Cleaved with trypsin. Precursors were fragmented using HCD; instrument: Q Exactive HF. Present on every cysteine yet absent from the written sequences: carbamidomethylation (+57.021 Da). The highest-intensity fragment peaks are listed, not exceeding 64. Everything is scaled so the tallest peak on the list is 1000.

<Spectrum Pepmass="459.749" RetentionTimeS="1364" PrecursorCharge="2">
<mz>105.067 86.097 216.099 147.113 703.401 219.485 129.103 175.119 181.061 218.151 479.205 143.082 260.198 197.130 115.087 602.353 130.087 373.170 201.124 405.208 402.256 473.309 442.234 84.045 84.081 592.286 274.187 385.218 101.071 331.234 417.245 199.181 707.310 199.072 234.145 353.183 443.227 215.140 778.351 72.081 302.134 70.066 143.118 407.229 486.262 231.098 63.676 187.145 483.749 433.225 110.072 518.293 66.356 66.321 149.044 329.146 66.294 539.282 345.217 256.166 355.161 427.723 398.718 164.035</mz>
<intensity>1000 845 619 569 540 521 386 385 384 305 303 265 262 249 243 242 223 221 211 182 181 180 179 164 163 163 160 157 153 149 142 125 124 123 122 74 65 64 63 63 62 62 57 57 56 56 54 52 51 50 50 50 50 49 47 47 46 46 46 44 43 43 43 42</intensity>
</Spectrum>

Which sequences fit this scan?
SQTEAALAK
Reliability: 0.99
Close rivals: n/a

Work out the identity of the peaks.
147.113  y1
218.151  y2
331.234  y3
473.309  y5
602.353  y6
703.401  y7
216.099  b2
129.103  y1-H2O
130.087  y1-NH3
201.124  y2-NH3
407.229  y8-H2O(2+)
199.072  b2-NH3
256.166  AAL internal
302.134  TEA internal
373.170  TEAA internal
84.045  immonium E-H2O
84.081  immonium K-NH3
86.097  immonium L/I
101.071  immonium Q

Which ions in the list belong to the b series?
b2.

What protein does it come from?
[F-actin]-monooxygenase Mical (Mical, Q86BA1), residues 1679 to 1687.

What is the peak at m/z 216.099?
m/z 216.099 represents b2, namely the first 2 residues (SQ), charge 1+.

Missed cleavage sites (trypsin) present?
None were missed.